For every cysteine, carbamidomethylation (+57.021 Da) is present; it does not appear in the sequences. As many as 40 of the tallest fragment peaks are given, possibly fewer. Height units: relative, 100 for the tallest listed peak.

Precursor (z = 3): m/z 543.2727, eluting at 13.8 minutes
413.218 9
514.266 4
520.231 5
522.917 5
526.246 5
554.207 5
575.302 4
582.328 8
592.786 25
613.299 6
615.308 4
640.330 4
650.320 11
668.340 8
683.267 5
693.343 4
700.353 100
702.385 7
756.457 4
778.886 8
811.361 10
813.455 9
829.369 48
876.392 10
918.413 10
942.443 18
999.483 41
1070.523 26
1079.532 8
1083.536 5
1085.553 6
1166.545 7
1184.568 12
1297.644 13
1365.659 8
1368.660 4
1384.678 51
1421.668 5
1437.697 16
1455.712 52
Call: ATASLNAGIESAEHEK
Estimated confidence: 99%
Modifications: none; Theoretical neutral mass: 1626.7849 Da; Backbone bonds with an ion: 10 of 15; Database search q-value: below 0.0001; Neutral mass: 1626.796 Da; Order not shown by the fragments: G8-I9, E10-S11, A12-E13, H14-K16
Interpreted peaks:
413.22: y3
613.30: y5
829.37: y7
999.48: y9
1070.52: y10
1184.57: y11
592.79: y11++
1297.64: y12
1384.68: y13
1455.71: y14
778.89: y15++
811.36: y7-H2O
1166.55: y11-H2O
640.33: y12-H2O++
1437.70: y14-H2O
668.34: b8-H2O

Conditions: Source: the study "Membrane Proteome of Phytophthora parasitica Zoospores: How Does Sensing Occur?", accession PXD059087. The sample under study is from Phytophthora nicotianae. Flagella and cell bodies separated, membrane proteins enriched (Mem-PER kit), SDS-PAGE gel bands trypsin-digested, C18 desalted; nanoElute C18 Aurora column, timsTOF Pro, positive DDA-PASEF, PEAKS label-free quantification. The sample: material: zoospore flagella membrane fraction; time: zoospore stage; medium: V8 liquid medium, then 2% water agar for 7 days, zoospores released in water; extract: membrane-enriched (Mem-PER), SDS-PAGE gel band in-gel tryptic digest. The proteins had been digested by trypsin. Acquired on timsTOF Pro.